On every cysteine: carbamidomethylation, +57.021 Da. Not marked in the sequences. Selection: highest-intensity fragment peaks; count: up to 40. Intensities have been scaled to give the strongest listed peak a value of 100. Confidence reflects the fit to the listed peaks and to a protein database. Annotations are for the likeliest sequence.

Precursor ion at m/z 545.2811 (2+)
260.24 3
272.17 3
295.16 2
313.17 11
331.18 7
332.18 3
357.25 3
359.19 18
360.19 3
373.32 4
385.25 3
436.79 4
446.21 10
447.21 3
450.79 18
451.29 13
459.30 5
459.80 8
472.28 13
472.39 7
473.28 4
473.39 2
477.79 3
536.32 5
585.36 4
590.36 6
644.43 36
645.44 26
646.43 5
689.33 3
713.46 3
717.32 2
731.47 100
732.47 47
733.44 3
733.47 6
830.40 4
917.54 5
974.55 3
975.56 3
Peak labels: 260.24 [y2]; 373.32 [y3]; 472.28 [y4]; 644.43 [y6]; 731.47 [y7]; 917.54 [y8]; 459.30 [y8++]; 974.55 [y9]; 359.19 [b3]; 446.21 [b4]; 717.32 [b7]; 830.40 [b8]; 713.46 [y7-H2O]; 331.18 [a3]; 689.33 [a7]; 536.32 [precursor-H2O++]; 360.19 [b3 isotope]; 447.21 [b4 isotope]; 732.47 [y7 isotope]
Top candidate: N[Deamidated]GWSGDVIIK, 98%
PTMs: deamidation on N1; Monoisotopic mass: 1088.5502 Da; Matched intensity: 66%; Bonds covered: 7 of 9; Taxon: Saccharomyces cerevisiae; Residues the ladder does not order: G5-D6, I9-K10

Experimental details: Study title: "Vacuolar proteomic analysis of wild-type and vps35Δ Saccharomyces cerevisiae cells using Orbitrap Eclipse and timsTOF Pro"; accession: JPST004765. The specimen is from Saccharomyces cerevisiae. The sample: strain: BY4741; material: isolated vacuoles; genotype: vps35 deletion; time: stationary phase. The peptides come from proteins digested with trypsin. Fragment masses are of low resolution, good to about 0.5 m/z.